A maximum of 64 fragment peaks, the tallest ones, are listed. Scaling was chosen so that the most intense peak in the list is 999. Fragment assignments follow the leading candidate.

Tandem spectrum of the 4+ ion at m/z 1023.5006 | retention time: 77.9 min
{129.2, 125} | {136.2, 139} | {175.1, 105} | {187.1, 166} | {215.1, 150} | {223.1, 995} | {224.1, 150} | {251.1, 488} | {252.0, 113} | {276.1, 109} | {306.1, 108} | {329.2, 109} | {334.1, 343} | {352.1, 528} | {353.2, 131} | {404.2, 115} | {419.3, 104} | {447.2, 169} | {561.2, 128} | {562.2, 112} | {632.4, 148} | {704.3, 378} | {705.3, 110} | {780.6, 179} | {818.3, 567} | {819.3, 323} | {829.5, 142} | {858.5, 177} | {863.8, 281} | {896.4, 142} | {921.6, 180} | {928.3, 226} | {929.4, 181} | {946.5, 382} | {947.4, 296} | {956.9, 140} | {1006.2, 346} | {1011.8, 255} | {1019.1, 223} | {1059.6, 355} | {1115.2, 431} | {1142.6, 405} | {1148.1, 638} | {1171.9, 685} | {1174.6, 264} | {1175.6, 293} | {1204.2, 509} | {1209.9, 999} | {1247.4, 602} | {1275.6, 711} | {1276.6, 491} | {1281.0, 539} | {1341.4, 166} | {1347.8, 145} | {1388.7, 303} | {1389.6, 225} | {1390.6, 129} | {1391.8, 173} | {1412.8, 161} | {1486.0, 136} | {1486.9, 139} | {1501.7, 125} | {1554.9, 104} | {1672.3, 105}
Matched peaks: 136.2 -> imm(Y), 175.1 -> y1, 223.1 -> a2, 251.1 -> b2, 276.1 -> y2, 334.1 -> b3-H2O, 352.1 -> b3, 353.2 -> b3 M+1, 404.2 -> y3, 447.2 -> b4-H2O, 561.2 -> b5-H2O or b10++, 632.4 -> b6-H2O, 704.3 -> y6, 705.3 -> y6 M+1, 818.3 -> y7, 819.3 -> y7 M+1, 946.5 -> y8, 947.4 -> y8 M+1, 1011.8 -> b26+++ or b17++, 1019.1 -> precursor-H2O++++, 1059.6 -> y9, 1115.2 -> y28+++, 1148.1 -> y29+++, 1171.9 -> y30+++, 1174.6 -> y10, 1209.9 -> y31+++, 1247.4 -> y32+++, 1275.6 -> y11, 1276.6 -> y11 M+1, 1281.0 -> y33+++, 1388.7 -> y12, 1389.6 -> y12 M+1, 1412.8 -> y24++, 1501.7 -> y13, 1554.9 -> y26++, 1672.3 -> y28++
Matches:
#1 SYTLNAVSFHFLQEQKEDVQ[+0.9840]HSIITDLQNGNEQTR (35%)
#2 SYTLNAVSFHFLQEQKEDVQHSIITDLQNGNEQTR picked at isotope +1 (20%)
#3 SYTLNAVSFHFLQ[+0.9840]EQKEDVQHSIITDLQNGNEQTR (15%)
#4 SYTLNAVSFHFLQEQ[+0.9840]KEDVQHSIITDLQNGNEQTR (15%)

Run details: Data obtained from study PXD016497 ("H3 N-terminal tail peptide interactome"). Biological source: Xenopus laevis. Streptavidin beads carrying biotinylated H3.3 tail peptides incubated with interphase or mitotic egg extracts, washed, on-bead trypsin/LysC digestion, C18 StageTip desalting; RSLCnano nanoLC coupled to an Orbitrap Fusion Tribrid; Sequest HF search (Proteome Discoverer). Conditions of this sample: material: egg extract; extract: biotinylated H3.3 N-terminal tail peptide pull-down, streptavidin beads. Digested with trypsin. Fragmentation technique: HCD. Fragments were measured at unit resolution, so match them within 0.5 m/z.